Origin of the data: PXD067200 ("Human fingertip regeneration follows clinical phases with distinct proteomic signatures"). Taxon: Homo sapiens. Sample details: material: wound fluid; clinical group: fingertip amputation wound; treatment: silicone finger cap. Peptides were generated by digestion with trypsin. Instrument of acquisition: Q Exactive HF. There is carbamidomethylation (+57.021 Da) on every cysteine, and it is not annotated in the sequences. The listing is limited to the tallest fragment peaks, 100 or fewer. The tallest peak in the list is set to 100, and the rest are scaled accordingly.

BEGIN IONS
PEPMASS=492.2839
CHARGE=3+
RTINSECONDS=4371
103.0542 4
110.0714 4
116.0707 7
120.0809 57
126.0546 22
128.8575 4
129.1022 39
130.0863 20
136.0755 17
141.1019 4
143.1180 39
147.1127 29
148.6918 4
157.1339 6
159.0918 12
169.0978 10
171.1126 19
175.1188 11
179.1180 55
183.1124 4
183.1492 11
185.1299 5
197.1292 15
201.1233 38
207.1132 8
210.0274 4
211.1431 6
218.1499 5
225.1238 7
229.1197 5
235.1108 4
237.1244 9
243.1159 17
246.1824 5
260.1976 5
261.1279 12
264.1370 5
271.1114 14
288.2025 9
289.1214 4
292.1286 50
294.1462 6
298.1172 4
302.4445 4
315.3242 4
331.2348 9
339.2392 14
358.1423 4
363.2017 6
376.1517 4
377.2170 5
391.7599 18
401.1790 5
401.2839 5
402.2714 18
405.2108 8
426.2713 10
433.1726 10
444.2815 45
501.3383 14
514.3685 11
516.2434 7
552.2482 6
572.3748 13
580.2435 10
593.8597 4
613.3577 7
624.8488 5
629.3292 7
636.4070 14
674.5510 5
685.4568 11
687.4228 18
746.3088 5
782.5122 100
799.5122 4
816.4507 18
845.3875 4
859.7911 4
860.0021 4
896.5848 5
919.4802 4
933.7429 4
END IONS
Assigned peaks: 147.11 = y1 +K; 246.18 = y2 +V; 444.28 = y4 +PT; 572.37 = y5 +K; 685.46 = y6 +L; 782.51 = y7 +P; 391.76 = y7 2+; 593.86 = y11 2+; 289.12 = b2 +(+42.01)-M(+15.99)V; 376.15 = b3 +S; 433.17 = b4 +G; 580.24 = b5 +F; 129.10 = y1-H2O; 130.09 = y1-NH3; 426.27 = y4-H2O; 225.12 = b2-CH4SO; 271.11 = b2-H2O; 358.14 = b3-H2O; 516.24 = b5-CH4SO; 629.33 = b6-CH4SO; 261.13 = a2; 552.25 = a5; 292.13 = internal SGF; 339.24 = internal PLK; 405.21 = internal SGFI; 636.41 = internal PLKPTV; 120.08 = imm(F)
Call: (+42.01)-M(+15.99)VSGFIPLKPTVK, 0.85
Elemental formula: C69H115N15O18S
Calculated mass: 1473.8265 Da
Error: +2.3 ppm
Matched intensity: 49%
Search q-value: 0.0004